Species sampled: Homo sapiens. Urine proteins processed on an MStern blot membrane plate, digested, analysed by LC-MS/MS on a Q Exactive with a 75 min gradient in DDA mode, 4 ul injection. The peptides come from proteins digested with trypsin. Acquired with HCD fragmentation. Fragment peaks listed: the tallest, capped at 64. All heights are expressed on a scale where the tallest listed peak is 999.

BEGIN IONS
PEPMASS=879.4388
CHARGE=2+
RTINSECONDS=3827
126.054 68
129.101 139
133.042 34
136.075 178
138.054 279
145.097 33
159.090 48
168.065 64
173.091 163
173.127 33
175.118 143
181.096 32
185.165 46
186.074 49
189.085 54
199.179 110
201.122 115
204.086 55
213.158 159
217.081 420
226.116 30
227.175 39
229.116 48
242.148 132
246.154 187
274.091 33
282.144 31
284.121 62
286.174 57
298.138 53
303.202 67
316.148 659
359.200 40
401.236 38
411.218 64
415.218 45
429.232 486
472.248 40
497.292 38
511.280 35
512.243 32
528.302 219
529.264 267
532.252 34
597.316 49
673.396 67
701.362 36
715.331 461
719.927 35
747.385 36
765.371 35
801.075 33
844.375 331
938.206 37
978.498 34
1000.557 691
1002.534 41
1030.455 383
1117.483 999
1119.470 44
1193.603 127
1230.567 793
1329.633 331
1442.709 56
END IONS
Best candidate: SEVLVISWEGEGPEAR
Match confidence: 0.99
Calculated mass: 1756.8632 Da
Error: -0.1 ppm
Explained intensity: 68%
Source protein: Osteoclast-associated immunoglobulin-like receptor (OSCAR, Q8IYS5)
Protein positions: 210-225
Taxon: Homo sapiens
Residues the ladder does not order: S1-E2, G10-E11, P13-E14
Assigned peaks: y10 at 1117.483, y11 at 1230.567, b3 at 316.148, b4 at 429.232, y7 at 715.331, b2 at 217.081, y9 at 1030.455, y8 at 844.375, y12 at 1329.633, y5 at 529.264, b5 at 528.302, y2 at 246.154, int. VL at 213.158, y1 at 175.118, int. IS at 201.122, b4-H2O at 411.218, int. EGP at 284.121, y13 at 1442.709, a2 at 189.085, b3-H2O at 298.138, int. EV at 229.116, imm(W) at 159.090, int. VL-CO at 185.165, y4 at 472.248, a4 at 401.236, int. IS-CO at 173.127, y5-NH3 at 512.243